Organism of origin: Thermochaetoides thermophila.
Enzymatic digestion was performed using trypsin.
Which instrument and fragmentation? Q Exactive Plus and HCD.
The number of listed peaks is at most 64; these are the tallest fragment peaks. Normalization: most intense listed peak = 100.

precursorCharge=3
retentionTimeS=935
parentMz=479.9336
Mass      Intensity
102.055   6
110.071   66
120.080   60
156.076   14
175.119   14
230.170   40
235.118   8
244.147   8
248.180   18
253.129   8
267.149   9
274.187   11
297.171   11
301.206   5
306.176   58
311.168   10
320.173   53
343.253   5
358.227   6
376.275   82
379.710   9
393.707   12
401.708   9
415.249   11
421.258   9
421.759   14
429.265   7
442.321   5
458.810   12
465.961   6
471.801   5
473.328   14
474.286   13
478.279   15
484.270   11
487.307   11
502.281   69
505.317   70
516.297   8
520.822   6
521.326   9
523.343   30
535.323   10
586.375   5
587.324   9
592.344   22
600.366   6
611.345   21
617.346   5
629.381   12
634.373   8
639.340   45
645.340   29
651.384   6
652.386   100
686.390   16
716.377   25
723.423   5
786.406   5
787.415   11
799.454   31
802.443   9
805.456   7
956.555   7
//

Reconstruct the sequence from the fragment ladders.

The precursor at m/z 479.9336, charge 3+, has a neutral mass of 1436.779 Da.

The y ions, taken from the C-terminus, build up from water plus a proton (19.018):
y1 376.275: +357.257 = K(+229.16)
y2 505.317: +129.042 = E
y3 652.386: +147.069 = F
y4 799.454: +147.068 = F
From the last y ion to the intact peptide (MH+): 638.33 = a gap of unknown composition

b series, N-terminal residue first, counted from a proton (1.007):
b1 358.227: +357.220 = Q with the terminal +229.16
b2 415.249: +57.022 = G
b3 502.281: +87.032 = S
b4 639.340: +137.059 = H
b5 786.406: +147.066 = F
MH+ minus water minus the last b ion: 633.37 = a gap of unknown composition

The peptide that matches is (tmt)-QGSHFFEK(tmt), with a calculated mass of 1436.782 Da.

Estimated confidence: firm
Matched peaks: 376.275 (y1+ +K(tmt)), 505.317 (y2+ +E), 652.386 (y3+ +F), 799.454 (y4+ +F), 358.227 (b1+ +(tmt)-Q), 415.249 (b2+ +G), 502.281 (b3+ +S), 639.340 (b4+ +H), 320.173 (b4++), 786.406 (b5+ +F), 393.707 (b5++), 487.307 (y2-H2O+), 634.373 (y3-H2O+), 484.270 (b3-H2O+), 311.168 (b4-H2O++), 474.286 (a3+), 611.345 (a4+), 102.055 (Imm-E), 110.071 (Imm-H), 120.080 (Imm-F), 230.170 (tag ion)
Looks chimeric with: (tmt)-AQSEAAEFK(tmt), 3+, precursor 480.27. Ions: 429.265 (b2+), 516.297 (b3+), 523.343 (y2+), 645.340 (b4+), 716.377 (b5+), 723.423 (y4+), 787.415 (b6+)